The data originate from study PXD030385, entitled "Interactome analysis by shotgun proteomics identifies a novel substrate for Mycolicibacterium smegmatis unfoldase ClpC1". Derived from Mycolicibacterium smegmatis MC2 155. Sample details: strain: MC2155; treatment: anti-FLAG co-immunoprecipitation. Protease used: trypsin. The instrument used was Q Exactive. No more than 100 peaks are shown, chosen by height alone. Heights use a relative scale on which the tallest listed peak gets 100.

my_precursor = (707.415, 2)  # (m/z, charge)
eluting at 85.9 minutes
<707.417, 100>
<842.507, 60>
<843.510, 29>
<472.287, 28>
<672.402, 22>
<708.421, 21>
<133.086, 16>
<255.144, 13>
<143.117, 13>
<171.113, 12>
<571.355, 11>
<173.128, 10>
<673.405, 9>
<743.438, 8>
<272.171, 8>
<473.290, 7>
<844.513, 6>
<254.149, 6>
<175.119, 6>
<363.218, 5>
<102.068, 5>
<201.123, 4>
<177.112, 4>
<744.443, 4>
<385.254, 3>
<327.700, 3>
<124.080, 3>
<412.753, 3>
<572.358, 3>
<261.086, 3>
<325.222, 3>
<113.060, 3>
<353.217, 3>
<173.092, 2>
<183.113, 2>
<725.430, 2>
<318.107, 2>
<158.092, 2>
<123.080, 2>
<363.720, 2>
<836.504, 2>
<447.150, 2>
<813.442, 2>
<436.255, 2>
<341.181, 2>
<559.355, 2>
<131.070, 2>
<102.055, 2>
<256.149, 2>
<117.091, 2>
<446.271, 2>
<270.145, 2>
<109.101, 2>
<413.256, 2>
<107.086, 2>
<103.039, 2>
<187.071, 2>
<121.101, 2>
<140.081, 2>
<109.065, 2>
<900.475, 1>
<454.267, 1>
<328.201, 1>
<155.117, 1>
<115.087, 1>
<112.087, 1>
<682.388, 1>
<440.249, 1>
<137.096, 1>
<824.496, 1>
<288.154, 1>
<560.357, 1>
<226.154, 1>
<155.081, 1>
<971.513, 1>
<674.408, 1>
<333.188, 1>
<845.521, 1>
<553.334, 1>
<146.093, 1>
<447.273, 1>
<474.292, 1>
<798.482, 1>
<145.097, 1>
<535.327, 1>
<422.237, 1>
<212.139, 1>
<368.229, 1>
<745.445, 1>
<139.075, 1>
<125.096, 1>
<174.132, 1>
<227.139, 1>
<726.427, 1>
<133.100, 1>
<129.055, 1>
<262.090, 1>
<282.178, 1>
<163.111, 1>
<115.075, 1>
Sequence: TLNSRVATVSLPR
Confidence: almost certain, 99%
Also possible: none in contention
PTMs: none
Formula: C60H108N20O19
Theoretical neutral mass: 1412.8100 Da
Intensity explained: 56%
Cleavages seen: 8 of 12
Protein match: Trypsin (P00761)
Protein positions: 103-115
Taxon: Sus scrofa
Specificity: one end was not made by the enzyme
Residues whose order the peaks leave open: T1-R5
Assigned peaks: y8 at 842.51, y8 13C at 843.51, y4 at 472.29, y6 at 672.40, y2-NH3 at 255.14, VA-CO internal at 143.12, VA internal at 171.11, y5 at 571.36, TV-CO internal at 173.13, y6 13C at 673.41, y7 at 743.44, y2 at 272.17, y4 13C at 473.29, y8 13C2 at 844.51, y1 at 175.12, y7-H2O(2+) at 363.22, TV internal at 201.12, y7 13C at 744.44, y3 at 385.25, y6-H2O(2+) at 327.70, y8-H2O(2+) at 412.75, y5 13C at 572.36, AT internal at 173.09, TV-H2O internal at 183.11, y7-H2O at 725.43, y1-NH3 at 158.09, y7-H2O(2+) 13C at 363.72, y2-NH3 13C at 256.15, TVS-H2O internal at 270.15, y8-H2O(2+) 13C at 413.26, y6-H2O(2+) 13C at 328.20, imm(R-NH3) at 112.09, y8-H2O at 824.50, TVS internal at 288.15, AT-H2O internal at 155.08, y6 13C2 at 674.41, y8 13C3 at 845.52, y4 13C2 at 474.29, AT-CO internal at 145.10, b8(2+) at 422.24, y3-NH3 at 368.23, y7 13C2 at 745.45, TV-CO internal 13C at 174.13